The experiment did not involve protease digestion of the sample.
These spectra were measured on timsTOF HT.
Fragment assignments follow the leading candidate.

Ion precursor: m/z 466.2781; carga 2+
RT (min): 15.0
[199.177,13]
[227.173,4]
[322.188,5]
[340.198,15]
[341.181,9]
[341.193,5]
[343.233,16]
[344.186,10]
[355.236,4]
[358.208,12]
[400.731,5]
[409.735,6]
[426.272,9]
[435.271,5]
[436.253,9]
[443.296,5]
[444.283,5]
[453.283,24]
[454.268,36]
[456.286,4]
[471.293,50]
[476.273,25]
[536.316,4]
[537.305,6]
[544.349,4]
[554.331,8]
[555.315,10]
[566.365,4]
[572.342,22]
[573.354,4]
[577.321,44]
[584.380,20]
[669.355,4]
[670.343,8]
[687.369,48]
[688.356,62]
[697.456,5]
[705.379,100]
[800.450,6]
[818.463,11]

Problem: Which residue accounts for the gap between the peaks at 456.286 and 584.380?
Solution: Delta = 128.094; match: lysine (K) (residue mass 128.095).

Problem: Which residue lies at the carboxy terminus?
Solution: The residue is aspartate (D).

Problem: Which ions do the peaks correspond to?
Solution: y4+ (476.273), y5+ +T (577.321), y6+ +Q (705.379), y7+ +I (818.463), y7++ (409.735), b2+ +LI (227.173), b3+ +Q (355.236), b4+ +T (456.286), b5+ +K (584.380), b6+ +I (697.456), y6-H2O+ (687.369), y6-NH3+ (688.356), y6-H2O++ (344.186), y7-H2O+ (800.450), y7-H2O++ (400.731), b5-H2O+ (566.365), a2+ (199.177), internal QTK-H2O (340.198), internal TKI (343.233), internal QTK (358.208), internal TKIT (444.283), internal IQTK (471.293)

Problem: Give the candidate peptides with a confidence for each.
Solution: LIQTKITD (firm, 99%)